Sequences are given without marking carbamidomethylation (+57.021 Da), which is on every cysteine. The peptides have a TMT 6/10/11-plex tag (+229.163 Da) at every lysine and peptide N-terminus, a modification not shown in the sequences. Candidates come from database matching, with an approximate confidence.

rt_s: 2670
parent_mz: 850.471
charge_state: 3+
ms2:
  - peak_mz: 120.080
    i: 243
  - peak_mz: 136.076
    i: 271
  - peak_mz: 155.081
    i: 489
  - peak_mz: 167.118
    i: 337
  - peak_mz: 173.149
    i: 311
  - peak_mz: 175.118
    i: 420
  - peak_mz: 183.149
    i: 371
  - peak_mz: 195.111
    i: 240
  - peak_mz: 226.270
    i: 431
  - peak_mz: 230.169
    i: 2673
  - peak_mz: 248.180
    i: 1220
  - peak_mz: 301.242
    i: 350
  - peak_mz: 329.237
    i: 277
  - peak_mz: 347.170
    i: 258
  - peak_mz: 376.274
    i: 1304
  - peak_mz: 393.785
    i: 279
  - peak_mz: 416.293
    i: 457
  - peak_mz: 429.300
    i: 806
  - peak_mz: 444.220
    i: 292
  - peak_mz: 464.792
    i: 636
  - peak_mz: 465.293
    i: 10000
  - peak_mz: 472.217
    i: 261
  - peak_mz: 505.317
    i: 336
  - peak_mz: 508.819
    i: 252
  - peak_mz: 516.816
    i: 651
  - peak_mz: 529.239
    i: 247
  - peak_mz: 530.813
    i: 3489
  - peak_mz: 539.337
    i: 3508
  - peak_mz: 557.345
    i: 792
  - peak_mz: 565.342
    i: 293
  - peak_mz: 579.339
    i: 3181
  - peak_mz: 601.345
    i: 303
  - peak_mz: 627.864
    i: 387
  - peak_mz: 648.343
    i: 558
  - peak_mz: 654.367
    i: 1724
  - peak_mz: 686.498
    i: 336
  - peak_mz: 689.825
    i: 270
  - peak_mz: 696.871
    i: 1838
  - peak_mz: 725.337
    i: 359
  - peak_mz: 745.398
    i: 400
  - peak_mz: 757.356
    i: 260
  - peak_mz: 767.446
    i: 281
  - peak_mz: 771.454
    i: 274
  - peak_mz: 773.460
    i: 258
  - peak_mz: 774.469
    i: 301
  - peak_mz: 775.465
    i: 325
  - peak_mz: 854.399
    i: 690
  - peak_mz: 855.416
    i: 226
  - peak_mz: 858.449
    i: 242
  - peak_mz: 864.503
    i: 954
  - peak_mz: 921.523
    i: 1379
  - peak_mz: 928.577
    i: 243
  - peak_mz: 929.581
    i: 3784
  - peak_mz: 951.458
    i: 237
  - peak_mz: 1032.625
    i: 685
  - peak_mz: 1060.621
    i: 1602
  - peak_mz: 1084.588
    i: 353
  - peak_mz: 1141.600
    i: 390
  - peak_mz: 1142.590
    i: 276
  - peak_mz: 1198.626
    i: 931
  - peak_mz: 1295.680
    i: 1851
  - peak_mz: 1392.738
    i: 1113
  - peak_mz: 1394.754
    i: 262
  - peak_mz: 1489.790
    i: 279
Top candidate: VKQDMPPPGGYGPIDYK
Match probability: 99%
Also possible: none found
Modified residues: only the fixed ones; Chemical formula: C109[13C]12H188N23[15N]3O31S; Calculated monoisotopic mass: 2548.3968 Da; Bonds covered: 15 of 16; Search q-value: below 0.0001; Protein's organism: Homo sapiens; Neutral mass: 2548.391 Da; Order taken from the database: Q3-D4
Interpreted peaks: 465.293 = b4++; 929.581 = b4; 539.337 = y2; 530.813 = b5++; 579.339 = b6++; 230.169 = intact tag; 1295.680 = y10; 696.871 = y11++; 654.367 = y3; 1060.621 = b5; 921.523 = y6; 376.274 = y1; 1392.738 = y11; 864.503 = y5; 1198.626 = y9; 1032.625 = a5; 648.343 = y10++; 155.081 = int(PG); 745.398 = y12++; 1141.600 = y8; 627.864 = b7++; 1084.588 = y7; 301.242 = a1; 167.118 = int(PP-CO); 686.498 = b2; 601.345 = int(KQD); 767.446 = y4; 1489.790 = y12; 329.237 = b1; 136.076 = immonium Y; 472.217 = int(PPGGY); 529.239 = int(PPGGYG); 195.111 = int(PP)

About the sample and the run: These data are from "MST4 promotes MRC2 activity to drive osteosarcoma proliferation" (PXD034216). organism=Homo sapiens. Recorded for this sample: strain: SaOS-2; material: osteosarcoma cells; tmt mix: MST4 overexpression and empty vector control, three replicates each. Digestion was done with trypsin. The peptide ions were fragmented by HCD; the mass spectrometer was Orbitrap Fusion.